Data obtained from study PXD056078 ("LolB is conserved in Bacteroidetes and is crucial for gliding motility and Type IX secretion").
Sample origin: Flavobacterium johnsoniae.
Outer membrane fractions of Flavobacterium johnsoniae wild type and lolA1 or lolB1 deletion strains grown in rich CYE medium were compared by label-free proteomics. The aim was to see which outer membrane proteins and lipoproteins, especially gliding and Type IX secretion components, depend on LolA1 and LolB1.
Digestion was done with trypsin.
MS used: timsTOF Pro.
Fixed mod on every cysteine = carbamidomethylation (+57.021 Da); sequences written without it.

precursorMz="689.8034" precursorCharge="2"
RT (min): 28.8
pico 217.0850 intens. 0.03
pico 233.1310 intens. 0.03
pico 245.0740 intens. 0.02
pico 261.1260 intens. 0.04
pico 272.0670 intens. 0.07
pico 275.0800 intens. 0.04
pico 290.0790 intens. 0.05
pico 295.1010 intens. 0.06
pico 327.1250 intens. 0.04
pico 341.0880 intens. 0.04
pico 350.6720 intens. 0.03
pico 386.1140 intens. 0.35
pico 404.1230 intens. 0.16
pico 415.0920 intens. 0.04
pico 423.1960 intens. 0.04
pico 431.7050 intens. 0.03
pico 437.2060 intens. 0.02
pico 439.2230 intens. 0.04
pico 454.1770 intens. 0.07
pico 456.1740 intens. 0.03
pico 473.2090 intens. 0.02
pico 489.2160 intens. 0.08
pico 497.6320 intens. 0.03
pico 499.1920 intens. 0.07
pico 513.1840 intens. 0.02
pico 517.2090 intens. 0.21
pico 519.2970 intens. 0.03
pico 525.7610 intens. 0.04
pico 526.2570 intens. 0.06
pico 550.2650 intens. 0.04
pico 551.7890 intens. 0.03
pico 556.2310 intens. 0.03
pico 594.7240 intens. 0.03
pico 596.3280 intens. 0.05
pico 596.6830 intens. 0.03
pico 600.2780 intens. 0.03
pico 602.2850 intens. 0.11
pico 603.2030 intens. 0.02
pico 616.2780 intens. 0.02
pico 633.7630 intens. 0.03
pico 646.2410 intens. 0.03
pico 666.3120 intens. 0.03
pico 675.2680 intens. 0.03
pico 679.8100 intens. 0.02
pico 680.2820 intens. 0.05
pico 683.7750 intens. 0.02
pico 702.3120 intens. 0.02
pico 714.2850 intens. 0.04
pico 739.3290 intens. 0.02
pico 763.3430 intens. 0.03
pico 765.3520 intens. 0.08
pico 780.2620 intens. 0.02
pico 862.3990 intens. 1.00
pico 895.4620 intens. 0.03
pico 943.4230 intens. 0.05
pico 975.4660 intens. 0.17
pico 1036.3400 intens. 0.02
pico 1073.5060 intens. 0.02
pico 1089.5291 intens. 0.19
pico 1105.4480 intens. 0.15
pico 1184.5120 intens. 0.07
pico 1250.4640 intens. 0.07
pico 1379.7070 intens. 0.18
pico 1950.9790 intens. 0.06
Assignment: ECNLPYYEYK
ID confidence: 99%
Modifications: only the fixed ones | Molecular formula: C63H87N13O20S | Calculated mass: 1377.5911 Da | Cleavages seen: 6 of 9 | Residues the ladder does not order: E1-C2, E8-K10
Ions assigned: 233.1310 (internal-PY-28) | 261.1260 (internal-PY) | 272.0670 (b2-18) | 275.0800 (internal-CN) | 290.0790 (b2) | 386.1140 (b3-18) | 404.1230 (b3) | 423.1960 (y6-17(2+)) | 431.7050 (y6(2+)) | 439.2230 (y3) | 489.2160 (a4) | 499.1920 (b4-18) | 517.2090 (b4) | 602.2850 (y4) | 616.2780 (y9-18(2+)) | 765.3520 (y5) | 862.3990 (y6) | 975.4660 (y7) | 1089.5291 (y8)